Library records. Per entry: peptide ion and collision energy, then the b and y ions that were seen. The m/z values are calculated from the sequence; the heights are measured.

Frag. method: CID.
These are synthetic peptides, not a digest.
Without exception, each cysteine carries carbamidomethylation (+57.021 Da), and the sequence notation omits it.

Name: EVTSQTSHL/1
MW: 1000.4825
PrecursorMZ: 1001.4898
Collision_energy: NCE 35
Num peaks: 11
356.193 14 y3
417.198 2 b4
457.241 24 y4
545.257 5 b5
585.299 7 y5
646.304 8 b6
672.331 33 y6
733.336 10 b7
773.379 39 y7
870.395 100 b8
872.447 14 y8

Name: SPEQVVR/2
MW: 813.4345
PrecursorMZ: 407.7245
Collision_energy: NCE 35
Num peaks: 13
175.119 25 y1
185.092 18 b2
274.187 27 y2
314.135 14 b3
315.682 7 y5^2
364.208 100 y6^2
373.256 24 y3
442.193 8 b4
501.314 37 y4
541.262 9 b5
630.357 48 y5
640.330 8 b6
727.410 2 y6

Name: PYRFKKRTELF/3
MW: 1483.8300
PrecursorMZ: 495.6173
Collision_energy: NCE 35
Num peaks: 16
166.086 22 y1
279.170 5 y2
346.698 10 b5^2
397.232 9 y6^2
410.745 7 b6^2
417.224 3 b3
461.279 2 y7^2
534.814 2 y8^2
539.319 2 b8^2
603.841 47 b9^2
612.864 14 y9^2
660.383 100 b10^2
665.362 5 y5
692.388 7 b5
694.396 33 y10^2
793.457 7 y6

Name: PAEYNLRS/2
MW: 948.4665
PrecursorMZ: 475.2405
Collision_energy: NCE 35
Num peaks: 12
169.097 28 b2
262.151 7 y2
298.140 26 b3
375.235 13 y3
422.719 63 b7^2
426.714 2 y7^2
461.203 9 b4
489.278 28 y4
575.246 4 b5
652.341 59 y5
781.384 100 y6
852.421 39 y7

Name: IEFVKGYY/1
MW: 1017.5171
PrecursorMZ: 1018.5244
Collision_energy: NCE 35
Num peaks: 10
345.145 3 y2
390.202 22 b3
489.271 20 b4
530.261 28 y4
617.366 8 b5
629.329 10 y5
674.387 23 b6
776.398 16 y6
837.451 100 b7
905.440 1 y7